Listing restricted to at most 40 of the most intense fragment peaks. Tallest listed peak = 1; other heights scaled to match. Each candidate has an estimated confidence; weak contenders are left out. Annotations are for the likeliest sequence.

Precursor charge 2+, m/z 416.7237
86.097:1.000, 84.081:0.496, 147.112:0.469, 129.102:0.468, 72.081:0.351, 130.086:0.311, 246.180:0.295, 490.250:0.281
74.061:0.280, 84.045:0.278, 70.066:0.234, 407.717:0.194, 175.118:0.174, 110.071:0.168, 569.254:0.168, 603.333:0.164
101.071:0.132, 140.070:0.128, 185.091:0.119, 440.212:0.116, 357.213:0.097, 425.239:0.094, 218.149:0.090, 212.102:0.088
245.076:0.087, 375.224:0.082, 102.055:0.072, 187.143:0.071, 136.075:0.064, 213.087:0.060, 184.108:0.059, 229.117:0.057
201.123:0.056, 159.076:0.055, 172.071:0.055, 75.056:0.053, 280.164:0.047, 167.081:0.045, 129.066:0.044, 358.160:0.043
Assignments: 147.112 (y(1) +K), 246.180 (y(2) +V), 375.224 (y(3) +E), 490.250 (y(4) +D), 603.333 (y(5) +L), 129.102 (y(1)-H2O), 130.086 (y(1)-NH3), 357.213 (y(3)-H2O), 212.102 (b(2)-H2O), 213.087 (b(2)-NH3), 440.212 (b(4)-H2O), 569.254 (b(5)-H2O), 101.071 (a(1)), 407.717 (prec-H2O 2+), 201.123 (internal LD-CO), 229.117 (internal LD), 245.076 (internal DE), 358.160 (internal LDE), 72.081 (Imm-V), 74.061 (Imm-T), 84.045 (Imm-E-H2O), 84.081 (Imm-K-NH3), 86.097 (Imm-L/I), 102.055 (Imm-E)
Best match: QTLDEVK
Assignment confidence: confident
Modifications: none
Formula: C35H61N9O14
Calculated monoisotopic mass: 831.4338 Da
Precursor error: -1.1 ppm
Bond coverage: 5 of 6
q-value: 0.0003
Protein: Alanine--tRNA ligase, mitochondrial (ALA1, P40825)
Observed mass: 831.433 Da
Order taken from the database: Q1-T2

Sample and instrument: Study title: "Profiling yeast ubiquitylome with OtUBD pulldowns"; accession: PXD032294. Organism(s): Saccharomyces cerevisiae. Conditions of this sample: material: whole cell lysate, affinity pulldown eluate; medium: YPD; time: mid-exponential phase. The digesting enzyme was trypsin. Measured on Q Exactive.